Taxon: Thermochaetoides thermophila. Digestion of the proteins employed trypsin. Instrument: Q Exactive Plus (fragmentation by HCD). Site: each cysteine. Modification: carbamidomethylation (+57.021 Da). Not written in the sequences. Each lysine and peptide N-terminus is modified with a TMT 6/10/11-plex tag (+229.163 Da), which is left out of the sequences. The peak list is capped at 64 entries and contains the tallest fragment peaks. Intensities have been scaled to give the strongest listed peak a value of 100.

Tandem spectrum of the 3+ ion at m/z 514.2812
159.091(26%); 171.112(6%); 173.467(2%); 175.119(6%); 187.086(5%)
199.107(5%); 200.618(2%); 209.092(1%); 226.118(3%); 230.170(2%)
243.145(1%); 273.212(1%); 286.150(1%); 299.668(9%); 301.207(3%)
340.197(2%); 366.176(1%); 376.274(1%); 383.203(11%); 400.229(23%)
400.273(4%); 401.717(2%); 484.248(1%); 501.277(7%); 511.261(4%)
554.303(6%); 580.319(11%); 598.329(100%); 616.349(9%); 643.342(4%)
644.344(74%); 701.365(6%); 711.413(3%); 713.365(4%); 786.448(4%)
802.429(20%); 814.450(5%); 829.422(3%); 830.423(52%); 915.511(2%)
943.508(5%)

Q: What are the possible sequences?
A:
#1 AVDEWIPTPQR (firm)

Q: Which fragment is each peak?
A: y1 +R = 175.12, y3 +PQ = 400.23, y3 2+ = 200.62, y4 +T = 501.28, y5 +P = 598.33, y5 2+ = 299.67, y6 +I = 711.41, b1 +A = 301.21, b2 +V = 400.27, b4 +DE = 644.34, b5 +W = 830.42, b6 +I = 943.51, y2-NH3 = 286.15, y3-NH3 = 383.20, y4-NH3 = 484.25, y5-H2O = 580.32, a1 = 273.21, a4 = 616.35, a5 = 802.43, a6 = 915.51, PT-CO internal = 171.11, PT internal = 199.11, PQ internal = 226.12, immonium W = 159.09, whole tag = 230.17

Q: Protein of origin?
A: Elongation factor Tu (CTHT_0065730, G0SGB5, Chaetomium thermophilum), residues 239 to 249.

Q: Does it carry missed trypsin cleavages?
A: None present.

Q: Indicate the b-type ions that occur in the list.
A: b1, b2, b4, b5 and b6.

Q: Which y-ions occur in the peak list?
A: y1, y3, y4, y5 and y6.